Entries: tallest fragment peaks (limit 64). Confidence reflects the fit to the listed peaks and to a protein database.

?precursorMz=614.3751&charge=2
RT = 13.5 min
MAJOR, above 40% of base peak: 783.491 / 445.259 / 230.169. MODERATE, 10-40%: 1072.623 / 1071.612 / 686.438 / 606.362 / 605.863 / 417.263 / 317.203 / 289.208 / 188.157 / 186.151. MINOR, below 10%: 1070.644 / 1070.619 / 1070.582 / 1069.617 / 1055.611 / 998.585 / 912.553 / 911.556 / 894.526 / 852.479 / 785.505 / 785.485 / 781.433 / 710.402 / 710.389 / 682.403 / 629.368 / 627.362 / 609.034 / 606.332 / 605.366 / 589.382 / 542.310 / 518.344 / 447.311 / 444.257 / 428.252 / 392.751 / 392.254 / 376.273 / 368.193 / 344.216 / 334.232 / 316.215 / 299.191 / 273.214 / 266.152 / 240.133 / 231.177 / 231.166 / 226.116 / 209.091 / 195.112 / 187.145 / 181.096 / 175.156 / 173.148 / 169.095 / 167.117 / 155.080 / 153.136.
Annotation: y1 376.273, y2 447.311, y3 518.344, y4 589.382, y5 686.438, y6 783.491, y6 2+ 392.254, y7 911.556, b1 317.203, b2 445.259, b3 542.310, b5 710.402, b6 781.433, b7 852.479, y7-NH3 894.526, a1 289.208, a2 417.263, a5 682.403, p-H2O 2+ 605.366, p-NH3 2+ 605.863, int PP-CO 167.117, int PA 169.095, int PP 195.112, int QP 226.116, int PAA 240.133, int PPA 266.152, intact tag 230.169, p-NH3 2+ 13C 606.362
Hits:
1. (+229.16)-SQPPAAAK(+229.16) (confidence 99%)
Modified residues: a TMT 6/10/11-plex tag on the N-terminus and a TMT 6/10/11-plex tag on K8
Calculated monoisotopic mass: 1226.7389 Da
Error: -2.6 ppm
Matched intensity: 67%
Cleavages seen: 7 of 7
Specificity: one end was not made by the enzyme
Order taken from the database: none

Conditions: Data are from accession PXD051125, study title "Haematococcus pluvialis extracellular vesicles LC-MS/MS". The study profiles the proteins of extracellular vesicles isolated from the culture medium of the microalga Haematococcus pluvialis at three growth stages (green vegetative motile, green nonmotile, red nonmotile cyst), grown under high light and sodium acetate stress. Two biological replicates per stage were TMT-labelled, pooled, and fractionated by HPLC before LC-MS/MS. Experimental condition: organism: Haematococcus pluvialis; material: extracellular vesicles from culture medium; treatment: high light (350 µmol/m2/s) and sodium acetate (45 mM) stress; extract: exosome protein extraction kit, tryptic peptides; method: TMT labelling, HPLC fractionation, LC-MS/MS. Protein cleavage by trypsin.